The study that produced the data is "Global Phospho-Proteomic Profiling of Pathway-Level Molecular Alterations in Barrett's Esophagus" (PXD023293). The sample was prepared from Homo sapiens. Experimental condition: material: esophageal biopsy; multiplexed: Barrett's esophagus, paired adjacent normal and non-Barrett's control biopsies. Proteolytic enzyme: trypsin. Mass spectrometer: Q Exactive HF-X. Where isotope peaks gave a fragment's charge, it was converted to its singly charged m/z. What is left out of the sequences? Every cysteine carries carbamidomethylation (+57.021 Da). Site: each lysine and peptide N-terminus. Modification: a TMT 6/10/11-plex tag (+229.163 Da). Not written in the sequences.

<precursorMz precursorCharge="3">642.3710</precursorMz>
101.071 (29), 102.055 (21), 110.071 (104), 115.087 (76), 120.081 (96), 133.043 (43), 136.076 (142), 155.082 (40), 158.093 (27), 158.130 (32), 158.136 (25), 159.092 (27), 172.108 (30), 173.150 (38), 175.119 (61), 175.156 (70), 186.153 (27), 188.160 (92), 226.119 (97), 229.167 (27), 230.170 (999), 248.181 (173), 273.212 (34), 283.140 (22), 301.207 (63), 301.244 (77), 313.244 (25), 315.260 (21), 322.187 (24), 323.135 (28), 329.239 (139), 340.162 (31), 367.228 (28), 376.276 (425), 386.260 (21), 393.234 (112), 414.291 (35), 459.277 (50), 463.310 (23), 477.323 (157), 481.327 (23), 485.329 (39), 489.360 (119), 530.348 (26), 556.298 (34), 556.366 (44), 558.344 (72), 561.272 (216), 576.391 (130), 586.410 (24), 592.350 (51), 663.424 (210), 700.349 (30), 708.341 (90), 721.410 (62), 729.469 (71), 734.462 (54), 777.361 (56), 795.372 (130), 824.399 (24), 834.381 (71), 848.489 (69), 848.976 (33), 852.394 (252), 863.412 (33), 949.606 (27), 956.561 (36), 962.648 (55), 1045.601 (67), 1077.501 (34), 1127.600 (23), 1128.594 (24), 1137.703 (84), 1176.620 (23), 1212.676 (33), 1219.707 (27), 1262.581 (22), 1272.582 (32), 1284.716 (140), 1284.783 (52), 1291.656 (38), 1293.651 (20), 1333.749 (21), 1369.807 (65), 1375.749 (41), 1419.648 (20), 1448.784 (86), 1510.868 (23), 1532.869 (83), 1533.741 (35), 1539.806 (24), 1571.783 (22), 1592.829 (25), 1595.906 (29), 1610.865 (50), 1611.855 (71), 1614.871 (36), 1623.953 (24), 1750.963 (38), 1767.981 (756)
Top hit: YYGSYLKDTK
Chance of being right: 0.99
Modified residues: only the fixed ones
Theoretical neutral mass: 1924.0914 Da
Matched intensity: 29%
Source protein: Serine/threonine-protein kinase 24 (STK24, Q9Y6E0)
Residues: 97-106
Observed mass: 1924.091 Da
Order not fixed by the main ion series: G3-S4
What each peak is: 136.076 (imm. Y), 230.170 (intact tag), 376.276 (y(1)), 393.234 (b(1)), 477.323 (y(2)), 556.298 (b(2)), 592.350 (y(3)), 700.349 (b(4)), 863.412 (b(5)), 949.606 (y(4)), 1333.749 (b(7)), 1369.807 (y(8)), 1448.784 (b(8)), 1532.869 (y(9))